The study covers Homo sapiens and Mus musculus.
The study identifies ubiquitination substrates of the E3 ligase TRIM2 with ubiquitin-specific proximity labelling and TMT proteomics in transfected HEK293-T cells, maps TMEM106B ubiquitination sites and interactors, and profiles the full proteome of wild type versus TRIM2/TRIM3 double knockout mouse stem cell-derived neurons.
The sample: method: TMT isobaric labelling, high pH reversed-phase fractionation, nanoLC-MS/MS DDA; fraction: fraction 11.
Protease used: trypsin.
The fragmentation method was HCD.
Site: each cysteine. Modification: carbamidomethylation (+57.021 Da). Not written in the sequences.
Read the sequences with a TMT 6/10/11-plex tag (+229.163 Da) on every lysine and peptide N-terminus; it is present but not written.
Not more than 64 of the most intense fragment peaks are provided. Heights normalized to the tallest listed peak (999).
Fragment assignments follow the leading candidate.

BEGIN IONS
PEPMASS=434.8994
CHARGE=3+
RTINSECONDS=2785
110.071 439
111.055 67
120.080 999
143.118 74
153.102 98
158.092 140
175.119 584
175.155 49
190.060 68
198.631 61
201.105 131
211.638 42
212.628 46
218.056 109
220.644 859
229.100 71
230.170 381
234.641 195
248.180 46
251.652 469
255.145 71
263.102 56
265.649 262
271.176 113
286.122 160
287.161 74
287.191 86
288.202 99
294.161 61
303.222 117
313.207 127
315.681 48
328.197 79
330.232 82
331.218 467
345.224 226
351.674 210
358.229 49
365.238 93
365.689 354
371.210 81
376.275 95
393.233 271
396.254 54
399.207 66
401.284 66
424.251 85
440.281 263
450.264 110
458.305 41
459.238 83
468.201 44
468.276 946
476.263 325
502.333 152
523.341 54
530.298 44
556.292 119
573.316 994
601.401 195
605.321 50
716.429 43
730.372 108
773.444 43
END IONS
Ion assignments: y1 = 175.119; y2 = 288.202; y3 = 345.224; y4 = 476.263; y5 = 573.316; y5(2+) = 287.161; b1 = 331.218; b2 = 468.276; b2(2+) = 234.641; b4 = 730.372; b4(2+) = 365.689; y1-17 = 158.092; y2-17 = 271.176; y3-17 = 328.197; y4-17 = 459.238; y5-17 = 556.292; b2-18 = 450.264; a1 = 303.222; a2 = 440.281; int. PM-28 = 201.105; int. PM = 229.100; int. FD = 263.102; int. PMG = 286.122; int. PMGI = 399.207; imm H = 110.071; imm F = 120.080; tag ion = 230.170
Possible peptides:
1) THFDPMGIR	very high
PTMs: only the fixed ones
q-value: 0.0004
Protein: tRNA (guanine(27)-N(2))-dimethyltransferase (Trmt1l, A2RSY6)
Location: 663-671